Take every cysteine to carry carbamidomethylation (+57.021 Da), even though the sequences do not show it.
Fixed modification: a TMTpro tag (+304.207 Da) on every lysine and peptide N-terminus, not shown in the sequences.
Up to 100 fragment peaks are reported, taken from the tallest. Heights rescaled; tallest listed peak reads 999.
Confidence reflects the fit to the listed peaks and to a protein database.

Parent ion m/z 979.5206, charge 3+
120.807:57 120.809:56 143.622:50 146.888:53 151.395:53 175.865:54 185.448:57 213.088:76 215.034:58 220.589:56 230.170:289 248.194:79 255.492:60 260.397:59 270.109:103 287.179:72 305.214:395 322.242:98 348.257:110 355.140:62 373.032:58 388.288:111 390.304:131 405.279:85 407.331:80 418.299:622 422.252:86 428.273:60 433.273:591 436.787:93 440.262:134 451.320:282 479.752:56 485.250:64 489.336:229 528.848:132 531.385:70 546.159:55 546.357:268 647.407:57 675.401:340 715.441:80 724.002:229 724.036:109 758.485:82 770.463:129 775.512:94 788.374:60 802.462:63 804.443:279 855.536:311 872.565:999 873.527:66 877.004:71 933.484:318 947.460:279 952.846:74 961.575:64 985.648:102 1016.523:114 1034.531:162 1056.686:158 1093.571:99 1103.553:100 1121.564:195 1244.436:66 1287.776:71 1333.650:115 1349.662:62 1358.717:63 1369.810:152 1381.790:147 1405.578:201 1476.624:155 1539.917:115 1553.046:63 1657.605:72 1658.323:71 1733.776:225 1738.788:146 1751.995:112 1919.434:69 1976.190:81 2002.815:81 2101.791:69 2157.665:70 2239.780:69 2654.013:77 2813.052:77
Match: QLEEETSPDGIM[Oxidation]TEALPPARK
Estimated probability: 99%
Modified residues: oxidation on M12; Calculated mass: 2935.5458 Da; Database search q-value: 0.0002; Protein match: NADH dehydrogenase [ubiquinone] 1 beta subcomplex subunit 9 (Ndufb9, B5DER0); Precursor neutral mass: 2935.540 Da; Residues the ladder does not order: P8-D9, G10-E14, P18-R20
Peak identities: 451.320 [y1]; 775.512 [y4]; 872.565 [y5]; 436.787 [y5 2+]; 985.648 [y6]; 1056.686 [y7]; 528.848 [y7 2+]; 802.462 [y12 2+]; 433.273 [b1]; 546.357 [b2]; 675.401 [b3]; 804.443 [b4]; 933.484 [b5]; 1034.531 [b6]; 1121.564 [b7]; 1333.650 [b9]; 758.485 [y4-NH3]; 855.536 [y5-NH3]; 428.273 [y5-NH3 2+]; 1369.810 [y10-CH4SO]; 1539.917 [y12-CH4SO]; 770.463 [y12-CH4SO 2+]; 1751.995 [y14-CH4SO]; 1016.523 [b6-H2O]; 1103.553 [b7-H2O]; 405.279 [a1]; 647.407 [a3]; 1093.571 [a7]; 213.088 [int(PD)]; 270.109 [int(PDG)]; 422.252 [int(PPAR)]; 305.214 [cleaved tag]

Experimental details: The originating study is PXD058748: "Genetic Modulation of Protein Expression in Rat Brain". The specimen is from Rattus norvegicus. Conditions of this sample: material: whole brain. Digestion enzyme: trypsin. Spectra were acquired by HCD fragmentation; the instrument was Orbitrap Fusion.